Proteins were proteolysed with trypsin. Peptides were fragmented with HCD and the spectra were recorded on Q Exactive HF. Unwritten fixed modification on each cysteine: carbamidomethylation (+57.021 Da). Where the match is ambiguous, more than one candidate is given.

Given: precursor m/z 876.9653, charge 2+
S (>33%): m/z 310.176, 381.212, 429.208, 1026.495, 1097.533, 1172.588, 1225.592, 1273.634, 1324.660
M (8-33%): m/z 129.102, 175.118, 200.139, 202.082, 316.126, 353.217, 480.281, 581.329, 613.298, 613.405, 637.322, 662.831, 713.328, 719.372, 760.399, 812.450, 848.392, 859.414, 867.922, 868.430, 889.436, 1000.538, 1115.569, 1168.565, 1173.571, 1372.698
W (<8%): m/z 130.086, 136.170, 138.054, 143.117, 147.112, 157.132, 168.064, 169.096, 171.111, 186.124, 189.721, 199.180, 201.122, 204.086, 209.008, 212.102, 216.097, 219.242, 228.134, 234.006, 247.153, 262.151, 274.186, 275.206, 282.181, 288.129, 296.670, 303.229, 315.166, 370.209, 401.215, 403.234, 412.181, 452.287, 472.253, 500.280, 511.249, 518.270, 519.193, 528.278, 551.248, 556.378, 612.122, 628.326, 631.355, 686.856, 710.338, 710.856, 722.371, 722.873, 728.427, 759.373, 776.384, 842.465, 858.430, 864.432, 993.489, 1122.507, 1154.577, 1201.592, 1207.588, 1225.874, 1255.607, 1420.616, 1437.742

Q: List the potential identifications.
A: [Gln->pyro-Glu]-QVVAVTGDGTNDGPALKK
Assignment confidence: fairly high, 90%
Other possibilities: -

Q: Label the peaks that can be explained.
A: y_1-H2O (129.102), y_1-NH3 (130.086), int(VA-CO) (143.117), y_1 (147.112), int(PA) (169.096), int(VA) (171.111), int(VT) (201.122), int(TN) (216.097), y_2 (275.206), a_3 (282.181), b_3 (310.176), a_4 (353.217), b_4 (381.212), a_5 (452.287), b_5 (480.281), y_5 (556.378), b_6 (581.329), y_6 (613.405), y_13++ (637.322), y_14++ (686.856), y_15++ (722.371), y_15++ M+1 (722.873), y_7 (728.427), y_8 (842.465), y_10 (1000.538), y_11 (1115.569), b_12-H2O (1122.507), y_12-H2O (1154.577), y_12 (1172.588), y_13 (1273.634), y_14 (1372.698)

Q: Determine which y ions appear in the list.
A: y1, y2, y5, y6, y7, y8, y10, y11, y12, y13, y14 and y15.

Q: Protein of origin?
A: Plasma membrane calcium-transporting ATPase 3 (ATP2B3, Q16720), residues 787 to 804; the same sequence is also encoded elsewhere (other genes: 3).